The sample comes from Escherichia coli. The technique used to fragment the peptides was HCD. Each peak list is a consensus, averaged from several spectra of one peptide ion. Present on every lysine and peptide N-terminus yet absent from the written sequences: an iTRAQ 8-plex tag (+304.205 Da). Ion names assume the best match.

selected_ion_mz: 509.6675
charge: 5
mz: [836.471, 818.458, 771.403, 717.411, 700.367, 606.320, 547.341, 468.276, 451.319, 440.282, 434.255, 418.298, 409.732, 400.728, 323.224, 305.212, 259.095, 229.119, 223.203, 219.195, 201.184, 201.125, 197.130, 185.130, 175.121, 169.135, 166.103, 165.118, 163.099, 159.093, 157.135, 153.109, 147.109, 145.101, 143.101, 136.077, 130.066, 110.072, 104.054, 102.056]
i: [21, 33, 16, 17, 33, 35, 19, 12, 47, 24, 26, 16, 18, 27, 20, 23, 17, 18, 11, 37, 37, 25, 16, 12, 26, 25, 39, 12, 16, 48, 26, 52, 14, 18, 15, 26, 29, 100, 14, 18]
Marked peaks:
- y(1) +R, 175.121
- y(6), 700.367
- y(7) +A, 771.403
- b(2) +WD, 606.320
- y(4)-NH3++, 229.119
- Imm-E, 102.056
- Imm-M, 104.054
- Imm-H, 110.072
- Imm-W, 159.093
- cleaved tag, 305.212
Interpretation: WDLAIASHGIHMHAPEEGLR
ID confidence: 60%